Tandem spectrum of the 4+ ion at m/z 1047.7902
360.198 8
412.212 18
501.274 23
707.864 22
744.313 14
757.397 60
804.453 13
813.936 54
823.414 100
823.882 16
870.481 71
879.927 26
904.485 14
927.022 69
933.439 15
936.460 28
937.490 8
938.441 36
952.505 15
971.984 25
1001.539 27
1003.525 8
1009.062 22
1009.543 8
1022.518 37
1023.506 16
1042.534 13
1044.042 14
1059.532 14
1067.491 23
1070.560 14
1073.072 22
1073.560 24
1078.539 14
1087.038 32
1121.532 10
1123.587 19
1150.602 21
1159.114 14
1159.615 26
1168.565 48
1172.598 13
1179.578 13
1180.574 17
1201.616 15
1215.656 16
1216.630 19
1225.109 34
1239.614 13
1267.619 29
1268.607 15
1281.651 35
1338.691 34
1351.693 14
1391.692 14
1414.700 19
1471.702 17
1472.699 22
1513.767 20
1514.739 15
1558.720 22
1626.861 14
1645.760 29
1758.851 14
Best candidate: AEADKNDKSVKDLVILLYETALLSSGFSLEDPQTHANR
Est. probability: 0.99
Other candidates: none
Mods: none | Calculated mass: 4187.1386 Da | Precursor error: -1.7 ppm | Backbone bonds with an ion: 22 of 37 | Species: Homo sapiens | Order taken from the database: A1-D7, K8-K11, D12-L13, G26-F27, P32-H35, A36-N37
What each peak is: y7 = 823.414; b16++ = 870.481; b17++ = 927.022; b14++ = 757.397; b15++ = 813.936; y21++ = 1168.565; y19++ = 1022.518; y8 = 938.441; y23++ = 1281.651; y22++ = 1225.109; b37+++ = 1338.691; y20++ = 1087.038; y15 = 1645.760; y11 = 1267.619; y17++ = 936.460; y27+++ = 1001.539; y16++ = 879.927; b21++ M+1 = 1159.615; y18++ = 971.984; y9 = 1067.491; y13 M+1 = 1472.699; b19++ = 1073.072; y14 = 1558.720; b13++ = 707.864; b21-NH3++ = 1150.602; b14 = 1513.767; b13 = 1414.700; b20++ = 1123.587; y7++ = 412.212; y10 = 1180.574; y13 = 1471.702; b22++ = 1215.656; b15 = 1626.861; b7 = 744.313; b21++ = 1159.114; y16 = 1758.851; y3 = 360.198; b28+++ = 1003.525

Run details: This sample is of Homo sapiens origin. Sample conditions: material: lung tissue; clinical group: lung adenocarcinoma tumor; method: nanoLC-MS/MS, Q Exactive Plus, data-dependent, label-free. Proteins were digested with trypsin. These are HCD spectra.